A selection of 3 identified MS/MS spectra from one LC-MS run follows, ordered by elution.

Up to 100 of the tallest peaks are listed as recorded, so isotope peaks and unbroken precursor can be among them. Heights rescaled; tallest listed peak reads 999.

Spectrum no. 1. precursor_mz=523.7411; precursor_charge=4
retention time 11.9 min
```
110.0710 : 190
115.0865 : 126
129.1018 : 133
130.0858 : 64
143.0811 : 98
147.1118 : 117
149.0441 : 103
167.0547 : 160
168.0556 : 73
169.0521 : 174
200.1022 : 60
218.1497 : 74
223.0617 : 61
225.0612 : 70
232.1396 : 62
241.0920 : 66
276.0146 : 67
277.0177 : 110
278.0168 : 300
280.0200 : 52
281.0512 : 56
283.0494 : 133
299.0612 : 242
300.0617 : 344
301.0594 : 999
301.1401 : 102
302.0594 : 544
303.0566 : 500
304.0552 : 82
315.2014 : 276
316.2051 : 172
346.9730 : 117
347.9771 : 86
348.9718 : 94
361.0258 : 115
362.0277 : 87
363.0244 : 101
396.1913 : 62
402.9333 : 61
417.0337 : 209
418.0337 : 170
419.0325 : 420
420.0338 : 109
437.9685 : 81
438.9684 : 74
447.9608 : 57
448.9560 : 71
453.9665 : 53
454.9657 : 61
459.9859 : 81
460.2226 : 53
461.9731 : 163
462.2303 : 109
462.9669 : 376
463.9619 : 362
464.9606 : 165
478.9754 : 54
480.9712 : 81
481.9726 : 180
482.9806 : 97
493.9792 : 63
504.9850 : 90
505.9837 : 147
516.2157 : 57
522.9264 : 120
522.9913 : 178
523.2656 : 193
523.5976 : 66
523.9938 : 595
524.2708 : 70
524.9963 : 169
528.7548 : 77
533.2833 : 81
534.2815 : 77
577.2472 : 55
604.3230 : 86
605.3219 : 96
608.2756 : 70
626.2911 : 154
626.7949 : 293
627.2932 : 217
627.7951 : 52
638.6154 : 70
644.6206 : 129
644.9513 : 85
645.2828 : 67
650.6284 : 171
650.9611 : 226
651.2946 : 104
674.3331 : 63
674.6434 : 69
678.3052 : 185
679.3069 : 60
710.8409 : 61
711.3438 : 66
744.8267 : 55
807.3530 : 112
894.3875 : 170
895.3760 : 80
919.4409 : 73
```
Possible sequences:
- AAGAHRPVDADHSETDTEGR, fairly high
Molecular formula: C83H130N30O34
Mass error: -0.6 ppm
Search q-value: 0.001
Residues whose order the peaks leave open: A4-D11, T17-E18, G19-R20
Peak labels:
650.9611 → y18 3+ M+1
110.0710 → imm. H
678.3052 → y6
650.6284 → y18 3+
894.3875 → y8
505.9837 → y19 4+
115.0865 → a2
807.3530 → y7
462.2303 → y4
651.2946 → y18 3+ M+2
143.0811 → b2
232.1396 → y2
679.3069 → y6 M+1
200.1022 → b3
516.2157 → y9 2+
577.2472 → y5

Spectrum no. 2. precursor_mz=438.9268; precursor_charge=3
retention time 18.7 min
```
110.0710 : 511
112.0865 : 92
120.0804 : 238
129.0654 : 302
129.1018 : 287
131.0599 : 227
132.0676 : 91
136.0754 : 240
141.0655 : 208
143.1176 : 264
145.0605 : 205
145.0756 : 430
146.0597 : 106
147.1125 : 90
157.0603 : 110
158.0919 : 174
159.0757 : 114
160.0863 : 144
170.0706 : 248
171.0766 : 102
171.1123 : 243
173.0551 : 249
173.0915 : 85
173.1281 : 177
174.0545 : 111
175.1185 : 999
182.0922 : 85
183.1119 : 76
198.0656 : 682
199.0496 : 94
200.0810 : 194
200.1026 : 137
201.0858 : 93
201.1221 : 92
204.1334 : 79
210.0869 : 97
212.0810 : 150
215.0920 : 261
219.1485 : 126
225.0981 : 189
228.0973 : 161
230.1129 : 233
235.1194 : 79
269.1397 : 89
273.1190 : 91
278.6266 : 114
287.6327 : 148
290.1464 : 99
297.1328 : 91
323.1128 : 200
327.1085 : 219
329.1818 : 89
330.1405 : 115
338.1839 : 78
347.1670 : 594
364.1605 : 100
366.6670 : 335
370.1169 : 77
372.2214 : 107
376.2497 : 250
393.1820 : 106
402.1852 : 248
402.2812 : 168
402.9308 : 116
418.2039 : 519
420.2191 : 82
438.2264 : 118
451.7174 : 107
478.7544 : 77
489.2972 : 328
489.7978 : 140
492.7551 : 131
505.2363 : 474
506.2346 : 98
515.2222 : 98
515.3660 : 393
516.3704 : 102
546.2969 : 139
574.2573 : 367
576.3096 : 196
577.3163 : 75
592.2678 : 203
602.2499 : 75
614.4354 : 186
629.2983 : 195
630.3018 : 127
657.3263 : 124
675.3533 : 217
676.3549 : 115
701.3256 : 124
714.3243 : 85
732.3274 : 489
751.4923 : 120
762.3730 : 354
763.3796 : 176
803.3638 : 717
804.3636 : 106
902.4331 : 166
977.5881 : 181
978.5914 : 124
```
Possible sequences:
- LSHPEHVLVKR, high
Molecular formula: C59H99N19O15
Mass error: +1.3 ppm
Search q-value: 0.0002
Organism: Arabidopsis thaliana
Residues whose order the peaks leave open: L1-S2, P4-E5, V9-K10
Peak labels:
175.1185 → y1
110.0710 → imm. H
515.3660 → y4
489.2972 → y8 2+
376.2497 → y6 2+
576.3096 → int(PEHVL)
614.4354 → y5
977.5881 → y8
173.1281 → a2
158.0919 → y1-NH3
402.2812 → y3
489.7978 → y8 2+ M+1
978.5914 → y8 M+1
751.4923 → y6
372.2214 → y9 3+
516.3704 → y4 M+1
364.1605 → int(HPE)
201.1221 → b2
112.0865 → imm. R-NH3
338.1839 → b3
183.1119 → b2-H2O
577.3163 → int(PEHVL) M+1

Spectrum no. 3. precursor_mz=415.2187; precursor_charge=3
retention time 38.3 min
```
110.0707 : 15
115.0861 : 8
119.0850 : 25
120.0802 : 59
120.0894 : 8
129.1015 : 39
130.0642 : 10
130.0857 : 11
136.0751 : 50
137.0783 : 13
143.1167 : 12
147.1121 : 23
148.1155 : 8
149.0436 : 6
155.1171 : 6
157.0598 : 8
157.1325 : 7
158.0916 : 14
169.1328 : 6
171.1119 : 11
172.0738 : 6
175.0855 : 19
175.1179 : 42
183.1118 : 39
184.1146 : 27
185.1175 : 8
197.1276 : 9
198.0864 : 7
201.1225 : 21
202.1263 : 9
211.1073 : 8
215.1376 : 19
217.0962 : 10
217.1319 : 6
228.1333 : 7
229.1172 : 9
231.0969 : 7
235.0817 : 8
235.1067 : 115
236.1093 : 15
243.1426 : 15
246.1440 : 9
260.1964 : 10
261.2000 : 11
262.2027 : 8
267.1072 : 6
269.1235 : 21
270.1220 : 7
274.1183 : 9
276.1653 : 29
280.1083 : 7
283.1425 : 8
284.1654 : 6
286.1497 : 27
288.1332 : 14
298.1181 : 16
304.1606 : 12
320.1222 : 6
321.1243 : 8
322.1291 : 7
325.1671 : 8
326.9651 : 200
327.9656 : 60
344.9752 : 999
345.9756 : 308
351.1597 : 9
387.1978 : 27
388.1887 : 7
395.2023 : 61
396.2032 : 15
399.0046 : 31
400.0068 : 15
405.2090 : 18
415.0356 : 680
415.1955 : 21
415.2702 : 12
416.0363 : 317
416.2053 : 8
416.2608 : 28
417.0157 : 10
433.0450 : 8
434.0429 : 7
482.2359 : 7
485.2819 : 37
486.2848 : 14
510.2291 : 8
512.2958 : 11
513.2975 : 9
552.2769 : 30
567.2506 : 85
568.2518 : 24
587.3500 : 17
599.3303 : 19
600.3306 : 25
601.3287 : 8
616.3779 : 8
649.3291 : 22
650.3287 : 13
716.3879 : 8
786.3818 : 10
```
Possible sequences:
- SKHELPFETR, fairly high
Molecular formula: C55H86N16O17
Mass error: -1.1 ppm
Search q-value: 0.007
Residues whose order the peaks leave open: S1-E4
Peak labels:
120.0802 → imm. F
175.1179 → y1
552.2769 → y4
276.1653 → y2
387.1978 → y3-H2O
649.3291 → y5
405.2090 → y3
110.0707 → imm. H
158.0916 → y1-NH3
650.3287 → y5 M+1
325.1671 → y5 2+
482.2359 → b4

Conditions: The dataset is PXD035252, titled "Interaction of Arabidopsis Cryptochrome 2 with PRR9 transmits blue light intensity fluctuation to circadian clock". Species sampled: Arabidopsis thaliana. Two-week-old PRR9:PRR9-GFP seedlings, 5 h blue light; GFP-Trap immunoprecipitation, on-bead trypsin digestion; 20 cm EASY-Spray C18 nanoLC, 75 min gradient; Orbitrap Fusion Lumos DDA with HCD; Proteome Discoverer 2.4 with phosphorylation as variable modification. Recorded for this sample: genotype: PRR9:PRR9-GFP transgenic; material: seedlings; treatment: blue light 40 µmol m-2 s-1; time: 5 h blue light from ZT0 (ZT5); medium: MS medium with 3% sucrose; extract: GFP-Trap immunoprecipitation of PRR9-GFP, on-bead trypsin digest. Digestion was done with trypsin. Mass spectrometer: Orbitrap Fusion Lumos. Fragmentation method: HCD.